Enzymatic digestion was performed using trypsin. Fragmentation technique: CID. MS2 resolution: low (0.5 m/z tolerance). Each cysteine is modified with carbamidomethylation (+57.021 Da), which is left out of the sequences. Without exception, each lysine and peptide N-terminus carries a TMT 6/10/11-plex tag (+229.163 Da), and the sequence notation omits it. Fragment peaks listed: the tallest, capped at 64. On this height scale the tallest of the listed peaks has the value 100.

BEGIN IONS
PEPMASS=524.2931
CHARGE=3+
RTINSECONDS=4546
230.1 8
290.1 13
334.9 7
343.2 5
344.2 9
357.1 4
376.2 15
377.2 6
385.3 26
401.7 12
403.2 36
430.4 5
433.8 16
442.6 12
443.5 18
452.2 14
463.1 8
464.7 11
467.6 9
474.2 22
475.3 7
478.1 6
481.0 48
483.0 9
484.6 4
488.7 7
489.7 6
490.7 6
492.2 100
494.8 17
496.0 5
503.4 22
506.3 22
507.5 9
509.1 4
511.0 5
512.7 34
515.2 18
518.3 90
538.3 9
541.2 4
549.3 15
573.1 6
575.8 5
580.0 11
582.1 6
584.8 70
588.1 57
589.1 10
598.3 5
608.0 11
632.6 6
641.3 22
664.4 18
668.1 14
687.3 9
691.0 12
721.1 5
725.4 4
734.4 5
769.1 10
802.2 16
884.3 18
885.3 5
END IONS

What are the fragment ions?
290.1 y2; 403.2 y3; 474.2 y4; 588.1 y5; 687.3 y6; 344.2 y6(2+); 802.2 y7; 401.7 y7(2+); 452.2 y8(2+); 343.2 b1; 668.1 b4; 769.1 b5; 884.3 b6; 442.6 b6(2+); 492.2 b7(2+); 549.3 b8(2+); 584.8 b9(2+); 641.3 b10(2+); 433.8 b6-18(2+); 575.8 b9-18(2+); 518.3 precursor-18(3+); 475.3 y4 isotope; 589.1 y5 isotope

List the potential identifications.
  IPDLTDVNAIDR (secure, 99%)

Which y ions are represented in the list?
y2, y3, y4, y5, y6, y7 and y8.

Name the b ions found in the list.
b1, b4, b5, b6, b7, b8, b9 and b10.

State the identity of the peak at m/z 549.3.
Peak m/z 549.3 -> b8(2+): the first 8 residues (IPDLTDVN), charge 2+.